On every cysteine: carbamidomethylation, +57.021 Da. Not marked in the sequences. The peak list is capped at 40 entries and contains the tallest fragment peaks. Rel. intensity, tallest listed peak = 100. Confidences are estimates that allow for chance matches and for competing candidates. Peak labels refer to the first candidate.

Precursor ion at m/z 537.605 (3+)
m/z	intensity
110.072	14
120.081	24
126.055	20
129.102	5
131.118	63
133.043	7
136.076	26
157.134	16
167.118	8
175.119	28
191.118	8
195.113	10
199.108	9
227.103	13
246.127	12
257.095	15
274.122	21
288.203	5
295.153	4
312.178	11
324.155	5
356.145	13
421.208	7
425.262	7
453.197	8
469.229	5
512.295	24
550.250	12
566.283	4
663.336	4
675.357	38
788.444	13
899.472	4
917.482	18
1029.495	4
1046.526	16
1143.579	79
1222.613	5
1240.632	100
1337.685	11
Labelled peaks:
mz,ion
110.072,imm. H
133.043,imm. C(cam)
136.076,imm. Y
167.118,internal PP-CO
175.119,y1+
195.113,internal PP
199.108,internal PE-CO
227.103,internal PE
246.127,a2+
274.122,b2+
295.153,y2-NH3+
312.178,y2+
324.155,internal PPE
356.145,internal PEE
421.208,internal PPPE
425.262,y3+
453.197,internal PPEE
469.229,internal PEEI
512.295,y4+
550.250,internal PPPEE
566.283,internal PPEEI
663.336,internal PPPEEI
675.357,y5+
788.444,y6+
899.472,y7-H2O+
917.482,y7+
1029.495,y8-NH3+
1046.526,y8+
1143.579,y9+
1222.613,y10-H2O+
1240.632,y10+
1337.685,y11+
Likeliest peptide: LCPPPEEIYSLHR 0.99
Share of listed intensity explained: 78%
Bond coverage: 11 of 12
Precursor neutral mass: 1609.793 Da
Residues the ladder does not order: L1-C2

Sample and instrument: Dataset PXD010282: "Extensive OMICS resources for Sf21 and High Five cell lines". Species in the dataset: Spodoptera frugiperda and Trichoplusia ni. Experimental condition: strain: Sf21; material: cells; extract: tryptic peptides, high pH reversed-phase prefractionated; method: MaxQuant Andromeda peak list, HCD FTMS. The proteins had been digested by trypsin. These are deconvoluted peaks, so an ion of higher charge, the precursor included, can appear at its 1+ m/z.